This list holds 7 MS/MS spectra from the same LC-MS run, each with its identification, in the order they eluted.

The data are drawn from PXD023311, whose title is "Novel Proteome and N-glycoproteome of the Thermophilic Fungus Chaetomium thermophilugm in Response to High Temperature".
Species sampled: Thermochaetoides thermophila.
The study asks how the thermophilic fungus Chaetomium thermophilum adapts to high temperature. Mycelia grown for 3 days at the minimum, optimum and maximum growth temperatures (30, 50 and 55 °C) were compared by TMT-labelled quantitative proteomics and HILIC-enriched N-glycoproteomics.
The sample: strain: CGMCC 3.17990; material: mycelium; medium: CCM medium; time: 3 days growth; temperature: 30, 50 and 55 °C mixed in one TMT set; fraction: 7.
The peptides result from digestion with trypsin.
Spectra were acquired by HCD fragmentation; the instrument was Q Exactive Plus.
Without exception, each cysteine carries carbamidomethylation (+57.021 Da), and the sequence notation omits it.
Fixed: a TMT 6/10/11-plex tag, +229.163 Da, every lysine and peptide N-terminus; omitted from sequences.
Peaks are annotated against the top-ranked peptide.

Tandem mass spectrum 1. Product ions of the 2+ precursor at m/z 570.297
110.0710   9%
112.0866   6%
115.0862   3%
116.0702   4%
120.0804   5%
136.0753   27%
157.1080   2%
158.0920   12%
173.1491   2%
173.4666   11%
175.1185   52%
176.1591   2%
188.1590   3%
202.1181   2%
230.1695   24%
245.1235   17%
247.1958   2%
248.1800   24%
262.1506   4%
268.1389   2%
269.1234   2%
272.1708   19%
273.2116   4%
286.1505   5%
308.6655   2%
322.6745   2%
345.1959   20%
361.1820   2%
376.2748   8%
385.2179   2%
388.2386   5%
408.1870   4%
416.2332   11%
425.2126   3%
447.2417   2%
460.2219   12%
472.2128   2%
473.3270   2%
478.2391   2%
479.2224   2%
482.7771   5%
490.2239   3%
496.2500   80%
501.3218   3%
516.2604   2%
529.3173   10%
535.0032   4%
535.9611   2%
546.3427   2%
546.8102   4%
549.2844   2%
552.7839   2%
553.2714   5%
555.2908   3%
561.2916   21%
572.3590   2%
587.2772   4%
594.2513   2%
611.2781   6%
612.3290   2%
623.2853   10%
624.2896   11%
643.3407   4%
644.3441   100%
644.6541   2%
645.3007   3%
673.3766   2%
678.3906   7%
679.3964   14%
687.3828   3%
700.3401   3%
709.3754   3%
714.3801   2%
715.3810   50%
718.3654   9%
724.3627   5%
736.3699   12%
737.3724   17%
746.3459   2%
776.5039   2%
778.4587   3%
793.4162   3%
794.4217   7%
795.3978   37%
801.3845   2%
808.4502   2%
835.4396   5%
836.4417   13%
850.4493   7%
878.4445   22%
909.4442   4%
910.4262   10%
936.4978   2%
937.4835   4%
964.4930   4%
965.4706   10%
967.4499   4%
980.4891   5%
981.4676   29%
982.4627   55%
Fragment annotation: 175.1185 [y1 +R], 262.1506 [y2 +S], 425.2126 [y3 +Y], 496.2500 [y4 +A], 611.2781 [y5 +D], 724.3627 [y6 +L], 795.3978 [y7 +A], 345.1959 [b1 +D], 416.2332 [b2 +A], 529.3173 [b3 +L], 644.3441 [b4 +D], 715.3810 [b5 +A], 878.4445 [b6 +Y], 965.4706 [b7 +S], 157.1080 [y1-H2O], 158.0920 [y1-NH3], 245.1235 [y2-NH3], 408.1870 [y3-NH3], 478.2391 [y4-H2O], 479.2224 [y4-NH3], 594.2513 [y5-NH3], 388.2386 [a2], 501.3218 [a3], 687.3828 [a5], 850.4493 [a6], 937.4835 [a7], 561.2916 [parent-H2O++], 112.0866 [imm(R-NH3)], 136.0753 [imm(Y)], 230.1695 [whole tag]
Sequence: DALDAYSR
Probability: 99%
Mods: only the fixed ones
Formula: C46[13C]4H79N12[15N]O17
From protein: Uncharacterized protein (CTHT_0004500, G0RXW2)

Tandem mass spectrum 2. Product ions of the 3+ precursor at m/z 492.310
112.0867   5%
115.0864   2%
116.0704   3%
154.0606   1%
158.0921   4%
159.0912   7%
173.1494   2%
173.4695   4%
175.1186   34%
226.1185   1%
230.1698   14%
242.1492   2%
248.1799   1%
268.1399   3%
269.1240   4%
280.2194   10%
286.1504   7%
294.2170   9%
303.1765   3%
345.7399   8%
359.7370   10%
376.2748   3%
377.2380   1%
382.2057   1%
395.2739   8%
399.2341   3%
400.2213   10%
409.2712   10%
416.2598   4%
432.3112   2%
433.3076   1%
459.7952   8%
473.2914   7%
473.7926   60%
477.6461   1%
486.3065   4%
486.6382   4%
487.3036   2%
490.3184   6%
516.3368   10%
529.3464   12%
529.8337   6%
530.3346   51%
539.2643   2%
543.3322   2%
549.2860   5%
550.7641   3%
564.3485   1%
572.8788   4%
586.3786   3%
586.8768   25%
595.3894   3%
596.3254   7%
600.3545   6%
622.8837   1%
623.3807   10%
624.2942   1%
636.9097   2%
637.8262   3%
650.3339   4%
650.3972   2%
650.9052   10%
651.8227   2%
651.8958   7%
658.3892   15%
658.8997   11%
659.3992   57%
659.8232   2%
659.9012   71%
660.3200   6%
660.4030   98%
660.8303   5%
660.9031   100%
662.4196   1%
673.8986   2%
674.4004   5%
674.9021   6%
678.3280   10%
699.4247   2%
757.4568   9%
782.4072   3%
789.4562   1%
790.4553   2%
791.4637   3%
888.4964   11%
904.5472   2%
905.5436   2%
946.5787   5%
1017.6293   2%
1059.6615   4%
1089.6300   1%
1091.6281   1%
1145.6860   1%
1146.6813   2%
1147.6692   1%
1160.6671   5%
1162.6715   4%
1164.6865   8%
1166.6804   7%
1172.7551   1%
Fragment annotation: 175.1186 [y1 +R], 303.1765 [y2 +Q], 416.2598 [y3 +I], 529.3464 [y4 +I], 658.3892 [y5 +E], 757.4568 [y6 +V], 888.4964 [y7 +M], 294.2170 [b1++ +K], 359.7370 [b2++ +M], 409.2712 [b3++ +V], 946.5787 [b4 +E], 473.7926 [b4++], 1059.6615 [b5 +I], 530.3346 [b5++], 1172.7551 [b6 +I], 586.8768 [b6++], 650.9052 [b7++ +Q], 158.0921 [y1-NH3], 286.1504 [y2-NH3], 399.2341 [y3-NH3], 486.3065 [parent-H2O+++], 486.6382 [parent-NH3+++], 112.0867 [imm(R-NH3)], 230.1698 [whole tag]
Sequence: KMVEIIQR
Probability: 99%
Mods: only the fixed ones
Formula: C60[13C]8H121N15[15N]2O16S
From protein: Small ribosomal subunit protein eS1 (RPS1, G0S7T8)

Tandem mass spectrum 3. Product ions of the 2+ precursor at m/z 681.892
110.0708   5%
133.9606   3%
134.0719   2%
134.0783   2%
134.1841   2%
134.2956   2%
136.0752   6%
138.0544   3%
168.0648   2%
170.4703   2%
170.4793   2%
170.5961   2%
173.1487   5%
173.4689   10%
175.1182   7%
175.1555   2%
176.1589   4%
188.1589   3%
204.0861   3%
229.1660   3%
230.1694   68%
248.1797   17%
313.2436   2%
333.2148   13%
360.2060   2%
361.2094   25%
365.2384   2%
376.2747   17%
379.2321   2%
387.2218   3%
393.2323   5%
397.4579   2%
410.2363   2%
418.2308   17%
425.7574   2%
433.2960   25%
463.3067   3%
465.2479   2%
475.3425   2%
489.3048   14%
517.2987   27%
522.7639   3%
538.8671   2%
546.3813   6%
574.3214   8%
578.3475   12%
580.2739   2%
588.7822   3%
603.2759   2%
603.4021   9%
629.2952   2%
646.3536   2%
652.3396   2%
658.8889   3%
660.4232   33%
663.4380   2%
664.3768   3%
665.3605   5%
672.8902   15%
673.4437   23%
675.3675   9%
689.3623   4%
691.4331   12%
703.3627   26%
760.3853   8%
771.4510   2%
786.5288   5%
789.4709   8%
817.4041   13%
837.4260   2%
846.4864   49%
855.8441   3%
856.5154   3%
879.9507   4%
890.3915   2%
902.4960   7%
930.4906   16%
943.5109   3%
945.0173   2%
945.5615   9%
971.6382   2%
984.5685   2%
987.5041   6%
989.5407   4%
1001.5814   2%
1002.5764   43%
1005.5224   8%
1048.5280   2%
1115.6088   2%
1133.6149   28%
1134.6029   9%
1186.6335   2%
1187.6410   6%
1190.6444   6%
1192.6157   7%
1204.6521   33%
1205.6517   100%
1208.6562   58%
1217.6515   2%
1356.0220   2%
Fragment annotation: 376.2747 [y1 +K], 433.2960 [y2 +G], 546.3813 [y3 +I], 603.4021 [y4 +G], 660.4232 [y5 +G], 789.4709 [y6 +E], 846.4864 [y7 +G], 945.5615 [y8 +V], 1002.5764 [y9 +G], 361.2094 [b1 +M], 418.2308 [b2 +G], 517.2987 [b3 +V], 574.3214 [b4 +G], 703.3627 [b5 +E], 760.3853 [b6 +G], 817.4041 [b7 +G], 930.4906 [b8 +I], 987.5041 [b9 +G], 771.4510 [y6-H2O], 984.5685 [y9-H2O], 333.2148 [a1], 489.3048 [a3], 675.3675 [a5], 902.4960 [a8], 672.8902 [parent-H2O++], 230.1694 [whole tag]
Sequence: MGVGEGGIGK
Probability: 99%
Mods: only the fixed ones
Formula: C53[13C]8H105N13[15N]2O17S
From protein: Maintenance of telomere capping protein 1 (CTHT_0074470, G0SI47)

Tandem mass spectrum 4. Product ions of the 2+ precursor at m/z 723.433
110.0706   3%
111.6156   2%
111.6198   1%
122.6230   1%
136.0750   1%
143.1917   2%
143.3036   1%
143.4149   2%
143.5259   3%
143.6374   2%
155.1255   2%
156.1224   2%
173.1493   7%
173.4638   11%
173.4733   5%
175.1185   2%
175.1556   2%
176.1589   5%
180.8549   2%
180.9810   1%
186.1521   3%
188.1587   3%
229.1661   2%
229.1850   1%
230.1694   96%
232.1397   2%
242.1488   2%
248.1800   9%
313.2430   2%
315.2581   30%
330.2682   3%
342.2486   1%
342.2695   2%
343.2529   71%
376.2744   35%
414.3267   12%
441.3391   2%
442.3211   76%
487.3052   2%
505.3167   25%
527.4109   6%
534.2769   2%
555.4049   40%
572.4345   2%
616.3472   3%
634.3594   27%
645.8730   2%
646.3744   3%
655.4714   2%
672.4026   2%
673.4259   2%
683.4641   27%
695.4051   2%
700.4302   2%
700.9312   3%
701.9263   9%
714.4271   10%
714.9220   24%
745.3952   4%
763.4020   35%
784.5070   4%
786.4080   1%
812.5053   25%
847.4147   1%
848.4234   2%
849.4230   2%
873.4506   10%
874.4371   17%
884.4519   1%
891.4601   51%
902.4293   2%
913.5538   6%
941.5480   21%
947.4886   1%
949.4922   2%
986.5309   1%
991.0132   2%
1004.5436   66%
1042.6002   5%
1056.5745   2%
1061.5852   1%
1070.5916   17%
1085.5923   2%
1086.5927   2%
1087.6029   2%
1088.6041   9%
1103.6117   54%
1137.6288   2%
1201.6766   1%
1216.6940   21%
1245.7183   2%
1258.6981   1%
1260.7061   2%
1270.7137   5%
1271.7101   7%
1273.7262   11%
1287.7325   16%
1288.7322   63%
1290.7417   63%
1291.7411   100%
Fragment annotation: 376.2744 [y1 +K], 505.3167 [y2 +E], 634.3594 [y3 +E], 763.4020 [y4 +E], 891.4601 [y5 +Q], 1004.5436 [y6 +I], 1103.6117 [y7 +V], 343.2529 [b1 +L], 442.3211 [b2 +V], 555.4049 [b3 +I], 683.4641 [b4 +Q], 812.5053 [b5 +E], 941.5480 [b6 +E], 1070.5916 [b7 +E], 487.3052 [y2-H2O], 616.3472 [y3-H2O], 745.3952 [y4-H2O], 873.4506 [y5-H2O], 874.4371 [y5-NH3], 986.5309 [y6-H2O], 1085.5923 [y7-H2O], 1086.5927 [y7-NH3], 315.2581 [a1], 414.3267 [a2], 527.4109 [a3], 655.4714 [a4], 784.5070 [a5], 913.5538 [a6], 1042.6002 [a7], 714.4271 [parent-H2O++], 714.9220 [parent-NH3++], 242.1488 [int. IQ], 230.1694 [whole tag], 1087.6029 [y7-NH3 M+1]
Sequence: LVIQEEEK
Probability: 99%
Mods: only the fixed ones
Formula: C59[13C]8H114N12[15N]2O20
From protein: ethanolamine-phosphate cytidylyltransferase (CTHT_0063050, G0SEA4)

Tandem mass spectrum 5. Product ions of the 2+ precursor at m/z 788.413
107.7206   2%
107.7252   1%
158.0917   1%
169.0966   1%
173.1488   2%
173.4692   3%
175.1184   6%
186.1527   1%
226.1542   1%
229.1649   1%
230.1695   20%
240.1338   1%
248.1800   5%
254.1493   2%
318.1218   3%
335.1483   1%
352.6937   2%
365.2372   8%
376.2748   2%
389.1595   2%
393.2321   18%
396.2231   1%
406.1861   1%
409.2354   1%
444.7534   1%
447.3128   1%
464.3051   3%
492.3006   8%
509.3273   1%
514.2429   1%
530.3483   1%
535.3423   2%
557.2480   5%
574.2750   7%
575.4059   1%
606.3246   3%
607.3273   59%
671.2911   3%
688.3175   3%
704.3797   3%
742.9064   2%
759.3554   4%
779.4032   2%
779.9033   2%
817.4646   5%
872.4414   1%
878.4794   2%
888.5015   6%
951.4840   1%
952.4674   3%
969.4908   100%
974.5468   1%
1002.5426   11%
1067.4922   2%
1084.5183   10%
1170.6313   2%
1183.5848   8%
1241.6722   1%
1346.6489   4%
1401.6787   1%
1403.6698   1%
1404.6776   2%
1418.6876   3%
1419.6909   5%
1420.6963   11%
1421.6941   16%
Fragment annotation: 175.1184 [y1 +R], 335.1483 [y2 +C], 406.1861 [y3 +A], 574.2750 [y5 +PA], 688.3175 [y6 +N], 759.3554 [y7 +A], 872.4414 [y8 +L], 969.4908 [y9 +P], 1084.5183 [y10 +D], 1183.5848 [y11 +V], 393.2321 [b1 +Y], 492.3006 [b2 +V], 607.3273 [b3 +D], 704.3797 [b4 +P], 817.4646 [b5 +L], 888.5015 [b6 +A], 1002.5426 [b7 +N], 1170.6313 [b9 +PA], 1241.6722 [b10 +A], 158.0917 [y1-NH3], 318.1218 [y2-NH3], 389.1595 [y3-NH3], 557.2480 [y5-NH3], 671.2911 [y6-NH3], 952.4674 [y9-NH3], 1067.4922 [y10-NH3], 365.2372 [a1], 464.3051 [a2], 974.5468 [a7], 779.4032 [parent-H2O++], 779.9033 [parent-NH3++], 169.0966 [int. PA], 240.1338 [int. PAA], 396.2231 [int. PLAN], 230.1695 [whole tag]
Sequence: YVDPLANPAACR
Probability: 99%
Mods: only the fixed ones
Formula: C66[13C]4H111N18[15N]O20S
From protein: 1,3-beta-glucanosyltransferase (CTHT_0068680, G0SH48)

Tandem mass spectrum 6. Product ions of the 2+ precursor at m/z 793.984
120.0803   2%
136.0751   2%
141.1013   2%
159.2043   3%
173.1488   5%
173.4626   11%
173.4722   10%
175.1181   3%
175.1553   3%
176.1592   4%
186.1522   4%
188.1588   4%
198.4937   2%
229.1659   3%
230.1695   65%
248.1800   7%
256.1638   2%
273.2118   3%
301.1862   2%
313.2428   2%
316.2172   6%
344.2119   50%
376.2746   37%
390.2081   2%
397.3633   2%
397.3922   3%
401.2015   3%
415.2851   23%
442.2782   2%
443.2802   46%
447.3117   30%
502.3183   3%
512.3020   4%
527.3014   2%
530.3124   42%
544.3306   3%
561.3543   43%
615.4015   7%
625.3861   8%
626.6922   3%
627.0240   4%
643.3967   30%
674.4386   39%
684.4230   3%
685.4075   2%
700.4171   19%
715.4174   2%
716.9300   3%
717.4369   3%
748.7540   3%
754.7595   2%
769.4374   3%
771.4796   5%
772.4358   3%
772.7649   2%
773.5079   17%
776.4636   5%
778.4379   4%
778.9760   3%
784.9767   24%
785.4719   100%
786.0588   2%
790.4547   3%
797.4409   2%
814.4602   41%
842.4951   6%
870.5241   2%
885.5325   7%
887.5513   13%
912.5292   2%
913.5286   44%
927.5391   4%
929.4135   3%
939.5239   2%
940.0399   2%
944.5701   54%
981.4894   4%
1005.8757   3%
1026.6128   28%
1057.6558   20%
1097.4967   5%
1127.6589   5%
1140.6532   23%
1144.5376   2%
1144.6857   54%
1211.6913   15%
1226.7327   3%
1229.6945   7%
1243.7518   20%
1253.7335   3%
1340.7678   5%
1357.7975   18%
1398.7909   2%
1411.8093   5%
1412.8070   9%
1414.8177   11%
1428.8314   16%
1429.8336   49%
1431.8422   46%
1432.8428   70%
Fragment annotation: 376.2746 [y1 +K], 447.3117 [y2 +A], 561.3543 [y3 +N], 674.4386 [y4 +L], 773.5079 [y5 +V], 887.5513 [y6 +N], 944.5701 [y7 +G], 1057.6558 [y8 +L], 1144.6857 [y9 +S], 1243.7518 [y10 +V], 344.2119 [b1 +N], 443.2802 [b2 +V], 530.3124 [b3 +S], 643.3967 [b4 +L], 700.4171 [b5 +G], 814.4602 [b6 +N], 913.5286 [b7 +V], 1026.6128 [b8 +L], 1140.6532 [b9 +N], 1211.6913 [b10 +A], 544.3306 [y3-NH3], 870.5241 [y6-NH3], 927.5391 [y7-NH3], 1127.6589 [y9-NH3], 1226.7327 [y10-NH3], 512.3020 [b3-H2O], 625.3861 [b4-H2O], 797.4409 [b6-NH3], 316.2172 [a1], 415.2851 [a2], 502.3183 [a3], 615.4015 [a4], 885.5325 [a7], 784.9767 [parent-H2O++], 785.4719 [parent-NH3++], 230.1695 [whole tag]
Sequence: NVSLGNVLNAK
Probability: 99%
Mods: only the fixed ones
Formula: C64[13C]8H125N17[15N]2O20
From protein: Dipeptidyl peptidase 3 (CTHT_0009590, G0S0D1)

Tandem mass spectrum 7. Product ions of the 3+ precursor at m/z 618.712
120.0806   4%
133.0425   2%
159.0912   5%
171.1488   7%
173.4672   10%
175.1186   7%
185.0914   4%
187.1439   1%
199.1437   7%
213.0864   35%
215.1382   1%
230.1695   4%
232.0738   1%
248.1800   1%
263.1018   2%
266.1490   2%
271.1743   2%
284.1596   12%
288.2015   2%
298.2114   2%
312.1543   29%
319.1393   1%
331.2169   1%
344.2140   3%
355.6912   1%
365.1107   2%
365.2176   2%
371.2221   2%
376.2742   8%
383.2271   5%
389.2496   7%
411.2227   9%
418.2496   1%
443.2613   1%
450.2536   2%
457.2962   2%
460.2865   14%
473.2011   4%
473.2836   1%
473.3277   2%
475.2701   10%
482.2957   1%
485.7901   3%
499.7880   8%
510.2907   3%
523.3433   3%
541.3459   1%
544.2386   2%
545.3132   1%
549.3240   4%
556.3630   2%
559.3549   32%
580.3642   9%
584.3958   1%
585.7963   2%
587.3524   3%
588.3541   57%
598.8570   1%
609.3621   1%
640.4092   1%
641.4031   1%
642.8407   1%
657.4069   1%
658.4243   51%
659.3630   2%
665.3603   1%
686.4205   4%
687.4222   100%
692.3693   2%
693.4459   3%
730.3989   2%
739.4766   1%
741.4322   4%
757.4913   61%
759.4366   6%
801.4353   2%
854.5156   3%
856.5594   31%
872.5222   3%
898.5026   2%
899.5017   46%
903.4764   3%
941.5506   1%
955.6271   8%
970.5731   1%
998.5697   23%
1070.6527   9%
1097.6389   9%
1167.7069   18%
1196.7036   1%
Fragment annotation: 175.1186 [y1 +R], 288.2015 [y2 +I], 389.2496 [y3 +T], 460.2865 [y4 +A], 559.3549 [y5 +V], 658.4243 [y6 +V], 757.4913 [y7 +V], 856.5594 [y8 +V], 955.6271 [y9 +V], 1070.6527 [y10 +D], 1167.7069 [y11 +P], 331.2169 [b1 +T], 418.2496 [b2 +S], 475.2701 [b3 +G], 588.3541 [b4 +L], 687.4222 [b5 +V], 899.5017 [b7 +PD], 998.5697 [b8 +V], 1097.6389 [b9 +V], 1196.7036 [b10 +V], 271.1743 [y2-NH3], 443.2613 [y4-NH3], 541.3459 [y5-H2O], 640.4092 [y6-H2O], 641.4031 [y6-NH3], 739.4766 [y7-H2O], 970.5731 [a8], 171.1488 [int. VV-CO], 185.0914 [int. PD-CO], 187.1439 [int. TI-CO], 199.1437 [int. VV], 213.0864 [int. PD], 215.1382 [int. TI], 298.2114 [int. VVV], 312.1543 [int. VPD], 411.2227 [int. VPDV], 510.2907 [int. PDVVV], 609.3621 [int. PDVVVV], 230.1695 [whole tag]
Sequence: TSGLVPDVVVVVATIR
Probability: 99%
Mods: only the fixed ones
Formula: C81[13C]4H149N20[15N]O24
From protein: C-1-tetrahydrofolate synthase, cytoplasmic (CTHT_0045900, G0S9H4)